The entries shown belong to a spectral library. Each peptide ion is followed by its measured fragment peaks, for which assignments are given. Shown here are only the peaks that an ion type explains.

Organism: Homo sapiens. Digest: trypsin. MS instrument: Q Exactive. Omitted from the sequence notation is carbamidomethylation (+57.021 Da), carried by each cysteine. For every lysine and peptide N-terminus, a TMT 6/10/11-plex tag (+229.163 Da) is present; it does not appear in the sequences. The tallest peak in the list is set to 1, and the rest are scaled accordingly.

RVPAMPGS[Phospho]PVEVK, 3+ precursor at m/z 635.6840
• 112.087 — 0.04 (immonium R-NH3)
• 141.102 — 0.04 (PA-CO internal)
• 155.081 — 0.04 (PG internal)
• 169.097 — 0.03 (PA internal)
• 169.133 — 0.13 (VP-CO internal)
• 193.639 — 0.06 (b1^2+)
• 197.129 — 0.06 (VP internal)
• 230.170 — 1.00 (tag ion)
• 327.218 — 0.10 (b4^2+)
• 376.275 — 0.60 (y1)
• 386.272 — 0.13 (b1)
• 392.738 — 0.17 (b5^2+)
• 435.267 — 0.03 (y6-H3PO4^2+)
• 441.264 — 0.11 (b6^2+)
• 457.344 — 0.04 (a2)
• 468.313 — 0.12 (b2-NH3)
• 469.775 — 0.06 (b7^2+)
• 475.343 — 0.29 (y2)
• 485.338 — 0.04 (b2)
• 504.286 — 0.29 (b8-H3PO4^2+)
• 552.813 — 0.14 (b9-H3PO4^2+)
• 565.365 — 0.03 (b3-NH3)
• 586.376 — 0.11 (y3-H2O)
• 602.350 — 0.05 (b10-H3PO4^2+)
• 603.028 — 0.12 (p-H3PO4^3+)
• 604.386 — 0.40 (y3)
• 625.432 — 0.10 (a4)
• 653.428 — 0.12 (b4)
• 666.865 — 0.03 (b11-H3PO4^2+)
• 703.455 — 0.13 (y4)
• 756.472 — 0.26 (a5)
• 767.442 — 0.14 (b5-NH3)
• 784.469 — 0.24 (b5)
• 800.506 — 0.15 (y5)
• 869.531 — 0.05 (y6-H3PO4)
• 926.548 — 0.04 (y7-H3PO4)
• 1007.566 — 0.07 (b8-H3PO4)
• 1023.602 — 0.04 (y8-H3PO4)
Assignment confidence: 99%

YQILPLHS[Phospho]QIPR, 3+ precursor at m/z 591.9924
• 110.071 — 0.60 (immonium H)
• 112.087 — 0.03 (immonium R-NH3)
• 136.075 — 0.06 (immonium Y)
• 158.092 — 0.04 (y1-NH3)
• 175.119 — 0.13 (y1)
• 183.149 — 0.07 (LP-CO internal)
• 211.143 — 0.01 (LP internal)
• 230.170 — 0.39 (tag ion)
• 251.150 — 0.03 (LH internal)
• 255.145 — 0.17 (y2-NH3)
• 272.171 — 0.24 (y2)
• 348.203 — 0.03 (PLH internal)
• 360.200 — 0.07 (y6-H3PO4^2+)
• 365.238 — 0.07 (a1)
• 368.229 — 0.01 (y3-NH3)
• 385.254 — 0.04 (y3)
• 393.232 — 0.24 (b1)
• 409.188 — 0.02 (y6^2+)
• 493.296 — 0.12 (a2)
• 496.286 — 0.02 (y4-NH3)
• 513.312 — 0.09 (y4)
• 521.291 — 1.00 (b2)
• 582.335 — 0.21 (y5-H3PO4)
• 606.380 — 0.20 (a3)
• 634.375 — 0.52 (b3)
• 680.314 — 0.01 (y5)
• 719.394 — 0.19 (y6-H3PO4)
• 719.462 — 0.03 (a4)
• 747.458 — 0.26 (b4)
• 832.476 — 0.06 (y7-H3PO4)
• 844.512 — 0.01 (b5)
• 929.528 — 0.21 (y8-H3PO4)
• 957.593 — 0.03 (b6)
• 1042.612 — 0.02 (y9-H3PO4)
Assignment confidence: 99%

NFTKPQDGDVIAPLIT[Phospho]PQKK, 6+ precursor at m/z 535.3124
• 120.081 — 0.26 (immonium F)
• 141.102 — 0.06 (AP-CO internal)
• 169.097 — 0.06 (AP internal)
• 183.149 — 0.23 (PL-CO internal)
• 198.123 — 0.03 (PQ-CO internal)
• 211.144 — 0.16 (PL internal)
• 226.118 — 0.10 (PQ internal)
• 230.170 — 1.00 (tag ion)
• 272.123 — 0.03 (GDV internal)
• 282.181 — 0.04 (IAP internal)
• 288.082 — 0.07 (DGD internal)
• 316.218 — 0.03 (a1)
• 320.219 — 0.04 (y4^3+)
• 341.145 — 0.07 (PQD internal)
• 344.213 — 0.17 (b1)
• 367.270 — 0.11 (y2^2+)
• 376.275 — 0.27 (y1)
• 422.786 — 0.04 (y3-NH3^2+)
• 431.299 — 0.13 (y3^2+)
• 463.287 — 0.04 (a2)
• 475.297 — 0.78 (b4^2+)
• 479.825 — 0.56 (y4^2+)
• 488.297 — 0.04 (y8^3+)
• 491.282 — 0.08 (b2)
• 513.192 — 0.09 (PQDGD internal)
• 521.344 — 0.33 (y5-H3PO4^2+)
• 577.886 — 0.25 (y6-H3PO4^2+)
• 587.852 — 0.04 (b6^2+)
• 592.329 — 0.07 (b3)
• 612.261 — 0.03 (PQDGDV internal)
• 634.426 — 0.13 (y7-H3PO4^2+)
• 645.366 — 0.16 (b7^2+)
• 682.953 — 0.19 (y8-H3PO4^2+)
• 718.475 — 0.06 (y9-H3PO4^2+)
• 722.386 — 0.07 (b9-H2O^2+)
• 722.880 — 0.08 (b9-NH3^2+)
• 731.389 — 0.57 (b9^2+)
• 780.923 — 0.14 (b10^2+)
• 837.460 — 0.03 (b11^2+)
• 958.642 — 0.03 (y4)
Assignment confidence: 99%

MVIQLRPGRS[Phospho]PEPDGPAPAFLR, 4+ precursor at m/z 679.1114
• 112.087 — 0.12 (immonium R-NH3)
• 120.081 — 0.26 (immonium F)
• 141.102 — 0.12 (PA-CO internal)
• 155.081 — 0.06 (PG internal)
• 158.092 — 0.07 (y1-NH3)
• 169.097 — 0.21 (PA internal)
• 175.119 — 0.40 (y1)
• 199.107 — 0.09 (PE-CO internal)
• 213.087 — 0.08 (PD internal)
• 226.118 — 0.05 (GPA internal)
• 227.102 — 0.07 (PE internal)
• 230.170 — 0.52 (tag ion)
• 270.108 — 0.07 (PDG internal)
• 271.176 — 0.07 (y2-NH3)
• 302.183 — 0.06 (y5^2+)
• 316.165 — 0.14 (PAF internal)
• 333.215 — 0.07 (a1)
• 361.210 — 0.19 (b1)
• 418.244 — 0.04 (y3-NH3)
• 427.598 — 0.18 (b9^3+)
• 429.249 — 0.04 (PAFL internal)
• 432.283 — 0.06 (a2)
• 435.271 — 0.07 (y3)
• 460.279 — 0.41 (b2)
• 483.263 — 0.07 (b10^3+)
• 485.806 — 0.17 (b6^2+)
• 506.308 — 0.10 (y4)
• 562.844 — 0.08 (b8^2+)
• 573.363 — 0.25 (b3)
• 586.334 — 0.10 (y5-NH3)
• 603.362 — 0.40 (y5)
• 632.381 — 0.09 (b9-NH3^2+)
• 654.615 — 0.09 (p-H3PO4^4+)
• 654.866 — 0.13 (p-H3PO4^4+ iso1)
• 674.398 — 0.08 (y6)
• 675.405 — 0.11 (b10-H3PO4^2+)
• 701.420 — 0.24 (b4)
• 771.450 — 0.17 (y7)
• 811.446 — 0.07 (y8-NH3)
• 814.505 — 0.05 (b5)
• 823.427 — 0.05 (y16-H3PO4^2+)
• 828.471 — 1.00 (y8)
• 943.495 — 0.09 (y9)
• 953.581 — 0.05 (b6-NH3)
• 1040.549 — 0.29 (y10)
• 1266.644 — 0.08 (y12)
Assignment confidence: 99%

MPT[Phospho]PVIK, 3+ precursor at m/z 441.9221
• 169.133 — 0.27 (PV-CO internal)
• 197.127 — 0.02 (PV internal)
• 229.166 — 0.02 (y4^3+)
• 230.169 — 0.71 (tag ion)
• 333.214 — 0.22 (a1)
• 359.247 — 0.03 (y1-NH3)
• 361.209 — 1.00 (b1)
• 376.274 — 0.85 (y1)
• 458.261 — 0.06 (b2)
• 489.358 — 0.90 (y2)
• 541.299 — 0.81 (b3-H3PO4)
• 588.426 — 0.17 (y3)
• 638.350 — 0.02 (b4-H3PO4)
• 685.478 — 0.03 (y4)
Assignment confidence: 99%